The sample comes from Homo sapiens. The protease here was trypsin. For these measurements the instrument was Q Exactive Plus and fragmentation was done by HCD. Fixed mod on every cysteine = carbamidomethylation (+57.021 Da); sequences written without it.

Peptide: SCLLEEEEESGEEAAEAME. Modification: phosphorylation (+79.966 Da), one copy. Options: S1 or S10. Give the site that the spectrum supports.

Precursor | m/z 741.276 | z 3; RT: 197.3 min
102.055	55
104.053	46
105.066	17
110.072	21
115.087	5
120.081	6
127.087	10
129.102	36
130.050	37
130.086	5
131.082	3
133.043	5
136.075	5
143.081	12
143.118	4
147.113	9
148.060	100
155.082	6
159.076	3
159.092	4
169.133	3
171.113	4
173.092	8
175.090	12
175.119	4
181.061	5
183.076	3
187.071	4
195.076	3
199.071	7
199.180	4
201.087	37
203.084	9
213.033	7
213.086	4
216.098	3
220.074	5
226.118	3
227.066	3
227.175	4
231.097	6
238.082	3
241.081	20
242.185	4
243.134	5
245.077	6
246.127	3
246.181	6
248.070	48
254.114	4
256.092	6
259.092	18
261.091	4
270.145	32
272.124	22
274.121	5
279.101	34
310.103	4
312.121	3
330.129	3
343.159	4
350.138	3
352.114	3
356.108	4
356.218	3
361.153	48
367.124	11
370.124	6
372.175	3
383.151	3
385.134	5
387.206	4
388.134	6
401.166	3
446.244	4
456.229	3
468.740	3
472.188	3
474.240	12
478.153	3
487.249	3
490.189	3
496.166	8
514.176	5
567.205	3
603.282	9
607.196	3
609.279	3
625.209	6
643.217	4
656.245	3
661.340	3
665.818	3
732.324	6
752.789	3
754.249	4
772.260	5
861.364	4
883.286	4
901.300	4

It sits on S10: SCLLEEEEES[+79.9663]GEEAAEAME. b2 at 248.070, b3 at 361.153 and b4 at 474.240 can be explained by S10 but not by S1.

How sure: almost certain
Peak assignments: E immonium (102.055), M immonium (104.053), y1-H2O (130.050), C(cam) immonium (133.043), y1 (148.060), a2 (220.074), b2 (248.070), int(EAA-H2O) (254.114), y2-H2O (261.091), int(EAA) (272.124), y2 (279.101), int(EEA-H2O) (312.121), int(EEA) (330.129), int(AAEA) (343.159), y3 (350.138), int(LLE) (356.218), b3 (361.153), int(EEE-H2O) (370.124), int(LEE) (372.175), int(CLL) (387.206), int(EEE) (388.134), int(EEAA) (401.166), a4 (446.244), b4-H2O (456.229), b4 (474.240), b5 (603.282), b6 (732.324), b7 (861.364)